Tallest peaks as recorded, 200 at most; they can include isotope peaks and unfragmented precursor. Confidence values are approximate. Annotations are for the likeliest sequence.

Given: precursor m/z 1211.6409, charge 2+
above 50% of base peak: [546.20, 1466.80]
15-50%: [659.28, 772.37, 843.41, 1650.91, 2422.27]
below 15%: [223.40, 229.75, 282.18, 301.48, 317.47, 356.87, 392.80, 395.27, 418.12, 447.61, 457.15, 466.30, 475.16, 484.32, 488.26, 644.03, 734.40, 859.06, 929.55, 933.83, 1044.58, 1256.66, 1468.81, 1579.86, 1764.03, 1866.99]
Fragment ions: [(282.18, "int(PAL)"), (457.15, "b4-H2O"), (466.30, "int(PALIA)"), (475.16, "b4"), (488.26, "y5"), (546.20, "b5"), (659.28, "b6"), (772.37, "b7"), (843.41, "b8"), (929.55, "y9"), (1044.58, "y10"), (1256.66, "y12"), (1466.80, "y14"), (1650.91, "y16"), (2422.27, "parent")]
Leading candidate: C[Pyro-carbamidomethyl]FSPALIALPLPDDKLTVGAANR, speculative, 35%
Measured neutral mass: 2421.267 Da

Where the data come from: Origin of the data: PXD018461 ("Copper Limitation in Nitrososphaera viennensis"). The sample is from Nitrososphaera viennensis EN76. Conditions of this sample: strain: EN76; material: cells; treatment: copper limitation (TETA chelator); time: 13 days; extract: TRIzol protein extract. The digestion used trypsin. MS used: Q Exactive Plus. Charge deconvolution was applied to those fragments whose charge was readable.